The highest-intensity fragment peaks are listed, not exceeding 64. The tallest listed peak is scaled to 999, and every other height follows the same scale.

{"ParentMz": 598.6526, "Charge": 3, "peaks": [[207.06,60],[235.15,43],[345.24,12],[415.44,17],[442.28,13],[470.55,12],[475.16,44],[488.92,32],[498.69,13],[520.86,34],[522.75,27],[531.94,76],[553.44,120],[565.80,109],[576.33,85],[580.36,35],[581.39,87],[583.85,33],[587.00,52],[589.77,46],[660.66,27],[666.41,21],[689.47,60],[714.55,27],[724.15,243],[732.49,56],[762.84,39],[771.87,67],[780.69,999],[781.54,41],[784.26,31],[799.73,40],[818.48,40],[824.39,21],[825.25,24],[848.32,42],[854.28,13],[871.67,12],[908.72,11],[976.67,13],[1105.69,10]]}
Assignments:
207.06	a2
235.15	b2
488.92	b8 2+
531.94	y9 2+
553.44	b9 2+
576.33	y5
660.66	b11 2+
666.41	y11 2+
689.47	y6
724.15	y12 2+
732.49	b6
780.69	y13 2+
818.48	y7
824.39	b14 2+
1105.69	b9
Interpretation: SFIDRLPFELTEAQK
Match confidence: 99%
Modifications: none | Share of listed intensity explained: 68% | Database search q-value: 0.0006 | Source protein: ATP-dependent DNA helicase RecG (recG, P64324) | Observed mass: 1792.936 Da | Order not shown by the fragments: S1-F2, R5-L6, P7-F8, E12-Q14

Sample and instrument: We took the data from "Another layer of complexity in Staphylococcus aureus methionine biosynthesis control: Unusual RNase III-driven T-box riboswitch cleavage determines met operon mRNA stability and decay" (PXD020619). Material from Staphylococcus aureus subsp. aureus str. Newman was analysed. Conditions of this sample: strain: Newman; material: cells; medium: chemically defined medium without methionine; treatment: methionine addition after methionine deprivation; dose: 10 mM methionine. Proteins were digested with trypsin. MS2 resolution: low (0.5 m/z tolerance).